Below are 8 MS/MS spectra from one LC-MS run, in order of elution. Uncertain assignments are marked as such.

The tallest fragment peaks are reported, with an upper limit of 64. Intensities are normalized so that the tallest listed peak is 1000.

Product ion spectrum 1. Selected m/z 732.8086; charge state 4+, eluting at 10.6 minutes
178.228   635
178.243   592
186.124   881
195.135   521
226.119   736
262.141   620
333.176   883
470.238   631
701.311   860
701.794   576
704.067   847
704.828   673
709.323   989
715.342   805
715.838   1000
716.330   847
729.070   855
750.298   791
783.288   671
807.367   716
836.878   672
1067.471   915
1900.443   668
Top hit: KGS[+79.9663]LDSDNDDEKDPQHSSNATHHADK
Confidence: 0.50
Competing matches: KGSLDS[+79.9663]DNDDEKDPQHSSNATHHADK [0.35]
These differ only in where the modification sits.
Annotation, taking the likeliest candidate: y_2 +DK (262.141); y_3 +A (333.176); y_4 +H (470.238); y_10 (1067.471); y_13++ +PQH (715.342); y_15++ +KD (836.878); b_2 +KG (186.124); b_7 (783.288); y_13++ isotope (715.838)

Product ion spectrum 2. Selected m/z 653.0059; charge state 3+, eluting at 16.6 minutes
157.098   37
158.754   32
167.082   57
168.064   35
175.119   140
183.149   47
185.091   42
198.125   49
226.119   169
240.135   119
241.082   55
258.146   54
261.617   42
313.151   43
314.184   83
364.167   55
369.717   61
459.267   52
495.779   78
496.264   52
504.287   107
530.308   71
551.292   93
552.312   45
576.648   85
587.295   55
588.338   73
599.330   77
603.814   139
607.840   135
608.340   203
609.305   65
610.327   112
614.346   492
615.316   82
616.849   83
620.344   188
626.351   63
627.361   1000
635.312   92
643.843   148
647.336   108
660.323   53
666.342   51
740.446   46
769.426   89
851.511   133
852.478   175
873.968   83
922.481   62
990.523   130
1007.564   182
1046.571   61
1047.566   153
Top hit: LPGRTPTKSS[+79.9663]PQPAAAAAR
Confidence: 0.70
Competing matches: LPGRTPTKS[+79.9663]SPQPAAAAAR [0.15]
These differ only in where the modification sits.
Annotation, taking the likeliest candidate: y_1 +R (175.119); y_5 (459.267); y_6 +A (530.308); y_7 +P (627.361); y_7++ (314.184); y_9 +PQ (852.478); y_18+++ (615.316); b_8 (851.511); y_7-NH3 (610.327); b_10-H3PO4 (1007.564); b_10-H3PO4++ (504.287); b_12-H3PO4++ (616.849); a_2 (183.149); precursor-H3PO4+++ (620.344); precursor-NH3+++ (647.336); internal PQ-CO (198.125); internal PQ (226.119); internal PAA (240.135)

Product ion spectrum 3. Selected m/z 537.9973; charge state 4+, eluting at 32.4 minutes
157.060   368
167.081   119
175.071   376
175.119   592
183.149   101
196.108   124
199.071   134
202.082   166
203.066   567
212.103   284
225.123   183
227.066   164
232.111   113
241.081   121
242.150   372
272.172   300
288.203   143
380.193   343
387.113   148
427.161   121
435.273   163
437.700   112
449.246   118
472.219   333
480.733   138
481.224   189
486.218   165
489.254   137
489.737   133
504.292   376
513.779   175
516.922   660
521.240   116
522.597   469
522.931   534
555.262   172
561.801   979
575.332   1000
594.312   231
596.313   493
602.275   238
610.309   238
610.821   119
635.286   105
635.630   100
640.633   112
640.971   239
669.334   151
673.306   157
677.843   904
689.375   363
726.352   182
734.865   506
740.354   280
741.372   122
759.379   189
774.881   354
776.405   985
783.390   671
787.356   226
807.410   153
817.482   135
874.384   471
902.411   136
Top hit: LQEDPNYS[+79.9663]PQRFPNAHR
Confidence: 0.99
Annotation: y_1 +R (175.119); y_5 (594.312); y_6 +F (741.372); y_7++ +R (449.246); y_9++ +PQ (561.801); y_13+++ (555.262); b_2 +LQ (242.150); b_4 +ED (486.218); y_10-H3PO4++ (596.313); y_11-H3PO4++ (677.843); y_12-H3PO4++ (734.865); y_13-H3PO4++ (783.390); b_2-NH3 (225.123)

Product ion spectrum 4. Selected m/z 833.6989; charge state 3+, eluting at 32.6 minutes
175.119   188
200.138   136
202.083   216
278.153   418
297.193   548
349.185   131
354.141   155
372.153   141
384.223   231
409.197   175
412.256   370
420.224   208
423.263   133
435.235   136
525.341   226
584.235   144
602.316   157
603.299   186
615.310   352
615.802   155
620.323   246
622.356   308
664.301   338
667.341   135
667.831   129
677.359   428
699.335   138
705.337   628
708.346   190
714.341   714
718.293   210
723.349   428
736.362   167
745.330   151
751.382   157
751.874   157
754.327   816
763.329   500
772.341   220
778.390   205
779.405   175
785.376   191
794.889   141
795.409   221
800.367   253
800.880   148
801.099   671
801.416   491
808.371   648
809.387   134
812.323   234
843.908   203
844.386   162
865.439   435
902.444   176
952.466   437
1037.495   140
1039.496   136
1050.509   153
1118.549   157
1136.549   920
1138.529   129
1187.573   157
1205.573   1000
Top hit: SNS[+79.9663]TETLSPAKS[+79.9663]PSSSTGSIASSR
Confidence: 0.40
Competing matches: SNST[+79.9663]ETLSPAKS[+79.9663]PSSSTGSIASSR [0.25]; SNSTETLS[+79.9663]PAKS[+79.9663]PSSSTGSIASSR [0.15]; SNSTET[+79.9663]LSPAKS[+79.9663]PSSSTGSIASSR [0.10]
These differ only in where the modification sits.
Annotation, taking the likeliest candidate: y_1 +R (175.119); y_3 +SS (349.185); y_4 +A (420.224); y_7 +GSI (677.359); y_8 +T (778.390); y_9 +S (865.439); y_10 +S (952.466); y_11 +S (1039.496); y_12 +P (1136.549); y_16++ (800.367); b_2 +SN (202.083); y_6-H2O (602.316); y_6-NH3 (603.299); y_12-H2O (1118.549); y_13-H3PO4 (1205.573); y_14-H3PO4++ (667.341); y_16-H3PO4++ (751.382); y_17-H3PO4++ (794.889); b_4-H3PO4 (372.153); internal PAK (297.193); internal SPAK (384.223)

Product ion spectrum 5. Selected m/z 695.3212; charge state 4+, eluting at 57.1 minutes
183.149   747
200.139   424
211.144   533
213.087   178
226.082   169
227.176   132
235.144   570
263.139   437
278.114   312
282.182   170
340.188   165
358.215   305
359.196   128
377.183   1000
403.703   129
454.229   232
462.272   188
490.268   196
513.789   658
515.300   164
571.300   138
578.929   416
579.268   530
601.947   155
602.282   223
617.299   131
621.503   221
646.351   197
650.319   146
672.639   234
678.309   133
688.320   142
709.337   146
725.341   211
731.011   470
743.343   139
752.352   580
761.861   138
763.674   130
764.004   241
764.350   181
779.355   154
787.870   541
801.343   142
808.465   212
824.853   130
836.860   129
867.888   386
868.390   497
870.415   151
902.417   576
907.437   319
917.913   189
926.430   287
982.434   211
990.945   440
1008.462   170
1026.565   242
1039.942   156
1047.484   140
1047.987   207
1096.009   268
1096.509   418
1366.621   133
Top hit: VYNIPLENYASGSDHLGS[+79.9663]HERPDK
Confidence: 0.55
Competing matches: VYNIPLENYASGS[+79.9663]DHLGSHERPDK [0.20]; VYNIPLENYAS[+79.9663]GSDHLGSHERPDK [0.15]
These differ only in where the modification sits.
Annotation, taking the likeliest candidate: y_3 +PDK (359.196); y_4 +R (515.300); y_14++ (801.343); y_15++ +A (836.860); y_18++ +ENY (1039.942); y_20+++ +PL (763.674); b_2 +VY (263.139); b_3 +N (377.183); b_4 +I (490.268); y_8-H3PO4 (907.437); y_8-H3PO4++ (454.229); y_14-H3PO4++ (752.352); y_15-H3PO4++ (787.870); y_17-H3PO4++ (926.430); y_18-H3PO4++ (990.945); y_19-H3PO4++ (1047.484); y_20-H3PO4++ (1096.009); a_2 (235.144); a_4 (462.272); internal PLE (340.188); internal PLENY (617.299); y_20+++ isotope (764.004); y_19-H3PO4++ isotope (1047.987); y_20-H3PO4++ isotope (1096.509)

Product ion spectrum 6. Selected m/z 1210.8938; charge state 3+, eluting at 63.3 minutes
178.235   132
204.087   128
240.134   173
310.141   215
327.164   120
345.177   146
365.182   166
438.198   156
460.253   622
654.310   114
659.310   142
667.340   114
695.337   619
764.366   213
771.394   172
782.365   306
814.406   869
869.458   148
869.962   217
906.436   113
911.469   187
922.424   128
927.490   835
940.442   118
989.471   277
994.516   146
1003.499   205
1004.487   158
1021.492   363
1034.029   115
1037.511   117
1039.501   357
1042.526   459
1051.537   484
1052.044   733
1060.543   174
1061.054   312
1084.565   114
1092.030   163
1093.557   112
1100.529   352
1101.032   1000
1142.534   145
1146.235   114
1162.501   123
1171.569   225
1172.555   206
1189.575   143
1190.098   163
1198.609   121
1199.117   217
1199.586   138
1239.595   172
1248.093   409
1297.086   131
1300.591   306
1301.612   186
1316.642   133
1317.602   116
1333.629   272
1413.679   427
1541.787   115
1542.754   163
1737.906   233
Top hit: EKSPPDQSAVPNT[+79.9663]PPST[+79.9663]PVKLEEDLPQEPTSR
Confidence: 0.65
Competing matches: EKSPPDQSAVPNT[+79.9663]PPS[+79.9663]TPVKLEEDLPQEPTSR [0.25]
These differ only in where the modification sits.
Annotation, taking the likeliest candidate: y_4 (460.253); y_7 +PQE (814.406); y_8 +L (927.490); y_9 +D (1042.526); y_10 +E (1171.569); y_11 +E (1300.591); y_12 +L (1413.679); y_13 +K (1541.787); y_13++ (771.394); y_15 +PV (1737.906); y_15++ (869.458); y_19++ (1100.529); b_3 +EKS (345.177); b_6 +PPD (654.310); b_7 +Q (782.365); b_9 +SA (940.442); b_10 +V (1039.501); y_19-H3PO4++ (1051.537); y_19-NH3++ (1092.030); b_2-H2O (240.134); b_3-H2O (327.164); b_7-H2O (764.366); b_9-H2O (922.424); b_10-H2O (1021.492); b_13-H3PO4 (1333.629); internal PPD (310.141); internal PPDQ (438.198); y_15++ isotope (869.962); y_19-H3PO4++ isotope (1052.044)

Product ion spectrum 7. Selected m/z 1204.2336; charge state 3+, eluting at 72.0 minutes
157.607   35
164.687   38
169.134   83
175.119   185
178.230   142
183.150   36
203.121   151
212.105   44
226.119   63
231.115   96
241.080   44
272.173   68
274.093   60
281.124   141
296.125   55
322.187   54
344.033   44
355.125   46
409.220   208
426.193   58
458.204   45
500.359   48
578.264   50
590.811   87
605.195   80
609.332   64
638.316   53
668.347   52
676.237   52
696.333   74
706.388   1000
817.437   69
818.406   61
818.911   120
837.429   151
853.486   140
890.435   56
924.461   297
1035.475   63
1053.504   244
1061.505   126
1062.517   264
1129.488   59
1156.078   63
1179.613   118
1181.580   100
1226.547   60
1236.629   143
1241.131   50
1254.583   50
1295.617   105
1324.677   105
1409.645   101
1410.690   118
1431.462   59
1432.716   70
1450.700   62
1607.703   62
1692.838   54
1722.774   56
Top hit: VMLPNS[+79.9663]PEALGQATPGTSSGPGASSGPGGDHSELIVR
Confidence: 0.60
Competing matches: VMLPNSPEALGQAT[+79.9663]PGTSSGPGASSGPGGDHSELIVR [0.30]
These differ only in where the modification sits.
Annotation, taking the likeliest candidate: y_1 +R (175.119); y_4 +LIV (500.359); y_7 +HSE (853.486); y_11 (1179.613); y_12 +G (1236.629); y_14 +SS (1410.690); y_17++ +PGA (818.406); y_18 +G (1692.838); y_19++ +S (890.435); y_23++ (1061.505); b_2 +VM (231.115); a_2 (203.121); internal GPG (212.105); internal PGA (226.119); internal PNS[+79.9663]PE (605.195); internal PNS[+79.9663]PEA (676.237); y_17++ isotope (818.911)

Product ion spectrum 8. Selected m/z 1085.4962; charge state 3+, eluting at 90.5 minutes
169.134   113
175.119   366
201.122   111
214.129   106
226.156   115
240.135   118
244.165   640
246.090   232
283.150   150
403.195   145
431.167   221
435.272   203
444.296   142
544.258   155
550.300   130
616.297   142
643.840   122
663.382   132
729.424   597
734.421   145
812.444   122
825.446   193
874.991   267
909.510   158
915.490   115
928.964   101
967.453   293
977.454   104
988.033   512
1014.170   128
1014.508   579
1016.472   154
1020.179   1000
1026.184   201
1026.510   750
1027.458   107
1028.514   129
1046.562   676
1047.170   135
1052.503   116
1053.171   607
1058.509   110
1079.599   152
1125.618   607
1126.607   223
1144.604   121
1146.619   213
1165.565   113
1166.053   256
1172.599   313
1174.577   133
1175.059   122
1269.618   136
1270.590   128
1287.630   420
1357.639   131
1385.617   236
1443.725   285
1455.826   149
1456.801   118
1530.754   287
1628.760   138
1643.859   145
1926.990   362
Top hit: RGS[+79.9663]MNNEMLS[+79.9663]PEVGPVRDPLADGVEVLGR
Confidence: 0.90
Annotation: y_1 +R (175.119); y_4 +VLG (444.296); y_7 +GVE (729.424); y_9 +AD (915.490); y_11 +PL (1125.618); y_16++ (825.446); y_17++ +V (874.991); y_19++ +PE (988.033); b_2 +RG (214.129); y_22-H3PO4++ (1144.604); b_3-H3PO4 (283.150)

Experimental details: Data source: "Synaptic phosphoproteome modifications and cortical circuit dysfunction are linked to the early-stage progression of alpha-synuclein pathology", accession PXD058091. Species of origin: Mus musculus. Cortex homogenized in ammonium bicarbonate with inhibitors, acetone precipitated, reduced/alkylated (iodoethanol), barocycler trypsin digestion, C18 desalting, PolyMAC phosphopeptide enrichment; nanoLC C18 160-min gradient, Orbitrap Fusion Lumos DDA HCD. The protease here was trypsin. Acquisition details: instrument Orbitrap Fusion Lumos, fragmentation HCD.